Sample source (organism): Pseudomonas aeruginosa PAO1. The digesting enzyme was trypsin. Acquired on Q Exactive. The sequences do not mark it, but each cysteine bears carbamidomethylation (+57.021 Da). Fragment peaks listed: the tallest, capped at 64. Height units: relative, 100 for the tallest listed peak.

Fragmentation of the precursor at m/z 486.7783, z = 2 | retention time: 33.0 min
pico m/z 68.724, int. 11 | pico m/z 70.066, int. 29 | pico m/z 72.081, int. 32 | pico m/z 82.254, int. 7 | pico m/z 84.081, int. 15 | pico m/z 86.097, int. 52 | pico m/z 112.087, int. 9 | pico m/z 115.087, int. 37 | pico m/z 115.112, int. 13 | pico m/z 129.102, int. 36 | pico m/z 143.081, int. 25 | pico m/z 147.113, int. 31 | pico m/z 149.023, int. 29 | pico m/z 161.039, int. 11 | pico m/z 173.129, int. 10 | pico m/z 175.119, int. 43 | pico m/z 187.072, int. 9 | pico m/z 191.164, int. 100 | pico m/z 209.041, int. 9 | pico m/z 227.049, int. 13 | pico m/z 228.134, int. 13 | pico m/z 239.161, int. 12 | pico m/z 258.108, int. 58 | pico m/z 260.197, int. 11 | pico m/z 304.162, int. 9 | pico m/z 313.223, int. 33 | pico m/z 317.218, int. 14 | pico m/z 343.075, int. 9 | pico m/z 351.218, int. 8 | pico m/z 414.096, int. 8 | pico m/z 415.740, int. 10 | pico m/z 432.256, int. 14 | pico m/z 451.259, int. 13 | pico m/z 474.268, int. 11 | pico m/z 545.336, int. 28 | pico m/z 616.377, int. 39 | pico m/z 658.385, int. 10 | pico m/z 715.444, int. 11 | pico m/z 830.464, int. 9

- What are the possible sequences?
  AADVALKER
Probability: 99%

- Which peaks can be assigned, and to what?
  - 72.08: imm(V)
- 84.08: imm(K-NH3)
- 86.10: imm(L/I)
- 112.09: imm(R-NH3)
- 115.09: a2+
- 143.08: b2+
- 175.12: y1+
- 187.07: internal-AD
- 258.11: b3+
- 304.16: y2+
- 313.22: internal-ALK
- 415.74: y7++
- 432.26: y3+
- 451.26: y8++
- 545.34: y4+
- 616.38: y5+
- 715.44: y6+

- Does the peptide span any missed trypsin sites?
  The peptide has 1, after K7.

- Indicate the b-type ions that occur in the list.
  b2 and b3.

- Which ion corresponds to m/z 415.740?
  Assignment for m/z 415.740: y7++, i.e. the last 7 residues (DVALKER), charge 2+.

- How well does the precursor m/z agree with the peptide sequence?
  A theoretical m/z of 486.7773 puts the error at +2.1 ppm.